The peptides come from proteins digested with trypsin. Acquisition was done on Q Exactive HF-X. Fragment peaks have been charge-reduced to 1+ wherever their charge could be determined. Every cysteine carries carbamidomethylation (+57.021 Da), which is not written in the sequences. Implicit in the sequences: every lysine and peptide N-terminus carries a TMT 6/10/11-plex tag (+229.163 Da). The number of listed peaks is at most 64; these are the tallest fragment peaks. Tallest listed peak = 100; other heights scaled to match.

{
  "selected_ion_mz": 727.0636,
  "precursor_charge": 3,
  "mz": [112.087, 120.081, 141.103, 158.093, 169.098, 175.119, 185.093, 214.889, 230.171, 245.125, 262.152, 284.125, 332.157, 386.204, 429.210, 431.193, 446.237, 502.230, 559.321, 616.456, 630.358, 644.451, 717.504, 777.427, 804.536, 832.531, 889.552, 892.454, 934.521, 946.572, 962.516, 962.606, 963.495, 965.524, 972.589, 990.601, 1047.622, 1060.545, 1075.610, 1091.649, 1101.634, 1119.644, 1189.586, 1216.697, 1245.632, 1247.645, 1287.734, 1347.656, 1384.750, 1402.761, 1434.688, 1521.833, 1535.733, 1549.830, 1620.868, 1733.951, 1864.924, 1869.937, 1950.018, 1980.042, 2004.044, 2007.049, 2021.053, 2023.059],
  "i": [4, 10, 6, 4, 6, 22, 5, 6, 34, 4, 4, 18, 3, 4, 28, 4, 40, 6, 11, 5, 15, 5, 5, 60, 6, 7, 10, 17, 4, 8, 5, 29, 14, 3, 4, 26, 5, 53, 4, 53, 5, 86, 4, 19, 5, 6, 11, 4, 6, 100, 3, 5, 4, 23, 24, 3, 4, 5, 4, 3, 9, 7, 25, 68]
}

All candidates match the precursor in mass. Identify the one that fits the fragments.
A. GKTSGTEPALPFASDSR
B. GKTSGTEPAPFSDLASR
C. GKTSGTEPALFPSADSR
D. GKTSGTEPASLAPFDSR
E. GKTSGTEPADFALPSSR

E fits best.

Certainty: 0.99
Identified fragments: 1402.761 = b10; 1119.644 = b7; 777.427 = y7; 1091.649 = a7; 1060.545 = y10; 446.237 = y4; 230.171 = intact tag; 962.606 = a6; 429.210 = y4-NH3; 990.601 = b6; 1620.868 = b12; 1549.830 = b11; 175.119 = y1; 1216.697 = b8; 284.125 = int. PAD; 892.454 = y8; 630.358 = y6; 963.495 = y9; 1287.734 = b9; 559.321 = y5; 889.552 = b5; 120.081 = Imm-F; 832.531 = b4; 1384.750 = b10-H2O; 804.536 = a4; 502.230 = int. PADFA; 141.103 = int. PA-CO; 169.098 = int. PA; 1101.634 = b7-H2O; 644.451 = b2; 616.456 = a2; 1521.833 = a11; 185.093 = int. PS; 717.504 = a3; 158.093 = y1-NH3; 972.589 = b6-H2O; 245.125 = y2-NH3; 112.087 = Imm-R-NH3; 1347.656 = y13; 1189.586 = y11; 1535.733 = y15; 431.193 = int. PADF; 262.152 = y2; 1733.951 = b13; 1434.688 = y14; 332.157 = y3-NH3